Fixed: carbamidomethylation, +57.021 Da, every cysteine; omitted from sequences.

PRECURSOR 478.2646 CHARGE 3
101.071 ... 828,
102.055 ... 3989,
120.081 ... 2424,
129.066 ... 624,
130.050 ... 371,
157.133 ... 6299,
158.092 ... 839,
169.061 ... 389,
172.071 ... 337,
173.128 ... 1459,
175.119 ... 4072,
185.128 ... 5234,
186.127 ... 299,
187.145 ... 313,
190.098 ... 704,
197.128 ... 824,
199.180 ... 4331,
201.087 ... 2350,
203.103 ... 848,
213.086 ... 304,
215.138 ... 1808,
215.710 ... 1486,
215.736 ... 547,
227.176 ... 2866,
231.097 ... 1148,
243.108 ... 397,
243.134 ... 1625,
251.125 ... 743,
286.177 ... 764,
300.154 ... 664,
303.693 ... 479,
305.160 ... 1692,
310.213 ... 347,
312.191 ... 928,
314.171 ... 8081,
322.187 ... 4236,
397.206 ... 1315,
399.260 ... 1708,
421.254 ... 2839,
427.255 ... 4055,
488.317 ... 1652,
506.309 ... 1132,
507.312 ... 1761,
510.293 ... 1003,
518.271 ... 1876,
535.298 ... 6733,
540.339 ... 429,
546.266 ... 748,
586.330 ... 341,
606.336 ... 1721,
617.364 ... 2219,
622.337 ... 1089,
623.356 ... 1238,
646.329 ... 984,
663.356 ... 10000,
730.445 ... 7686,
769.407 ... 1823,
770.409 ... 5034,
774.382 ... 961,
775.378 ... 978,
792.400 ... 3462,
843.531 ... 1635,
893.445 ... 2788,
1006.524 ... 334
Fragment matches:
101.071 → internal GA-CO
102.055 → immonium E
120.081 → immonium F
129.066 → internal GA
157.133 → a2
158.092 → y1-NH3
175.119 → y1
185.128 → b2
187.145 → internal IT-CO
197.128 → internal IT-H2O
199.180 → internal LI-CO
201.087 → internal AE
203.103 → internal TE-CO
213.086 → internal TE-H2O
215.138 → internal IT
227.176 → internal LI
231.097 → internal TE
243.108 → internal GAN
243.134 → internal EL
286.177 → a3
305.160 → y2-NH3
314.171 → b3
322.187 → y2
399.260 → a4
421.254 → y3
427.255 → b4
518.271 → y4-NH3
535.298 → y4
540.339 → b5
606.336 → y5
646.329 → y6-NH3
663.356 → y6
774.382 → y7-H2O
775.378 → y7-NH3
792.400 → y7
893.445 → y8
1006.524 → y9
First choice: IAELITEGANVFR - 0.99
PTMs: none | Molecular formula: C64H105N17O20 | Bond coverage: 11 of 12 | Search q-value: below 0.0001 | Organism: Streptococcus mutans | Neutral mass: 1431.772 Da | Residues the ladder does not order: I1-A2

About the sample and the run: Biological source: Streptococcus mutans serotype C. Sample details: material: cytoplasmic membrane; medium: Terleckyj defined medium; genotype: sfp deletion. Protein cleavage by trypsin. Note that the instrument was Q Exactive HF.